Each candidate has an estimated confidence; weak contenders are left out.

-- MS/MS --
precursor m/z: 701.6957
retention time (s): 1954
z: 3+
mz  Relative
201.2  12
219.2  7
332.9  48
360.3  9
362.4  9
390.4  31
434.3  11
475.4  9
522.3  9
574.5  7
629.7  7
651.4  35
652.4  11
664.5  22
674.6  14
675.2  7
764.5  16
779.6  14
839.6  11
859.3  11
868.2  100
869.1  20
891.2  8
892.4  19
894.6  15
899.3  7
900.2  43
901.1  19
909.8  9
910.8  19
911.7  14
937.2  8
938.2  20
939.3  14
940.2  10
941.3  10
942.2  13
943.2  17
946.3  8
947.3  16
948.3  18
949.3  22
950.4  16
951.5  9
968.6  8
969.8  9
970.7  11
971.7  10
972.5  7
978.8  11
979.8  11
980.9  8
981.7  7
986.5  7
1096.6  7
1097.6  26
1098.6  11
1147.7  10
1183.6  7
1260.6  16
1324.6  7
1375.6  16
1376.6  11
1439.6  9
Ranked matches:
#1 (+304.21)-GC(+57.02)EIQGM(+15.99)LDDK(+304.21)GR | firm
Molecular formula: C72[13C]14H147N25[15N]2O29S2; Calculated mass: 2102.0710 Da; Mass error: -2.7 ppm; Intensity explained: 27%; Backbone bonds with an ion: 10 of 12; Protein match: RNA helicase aquarius (Aqr, A6HP79); Measured neutral mass: 2102.065 Da
Peak annotations: 664.5 y3 | 332.9 y3 2+ | 779.6 y4 | 390.4 y4 2+ | 894.6 y5 | 362.4 b1 | 522.3 b2 | 651.4 b3 | 764.5 b4 | 892.4 b5 | 475.4 b6 2+ | 1096.6 b7 | 1324.6 b9 | 1439.6 b10 | 652.4 b3 isotope

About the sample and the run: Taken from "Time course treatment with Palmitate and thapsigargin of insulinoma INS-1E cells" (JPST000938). Taxon: Rattus rattus. Conditions of this sample: material: INS-1E insulinoma cells; strain: INS-1E. The enzyme used for digestion was trypsin. Precursors were fragmented using CID; instrument: LTQ Orbitrap Velos. The fragment scans are low resolution (about ±0.5 m/z).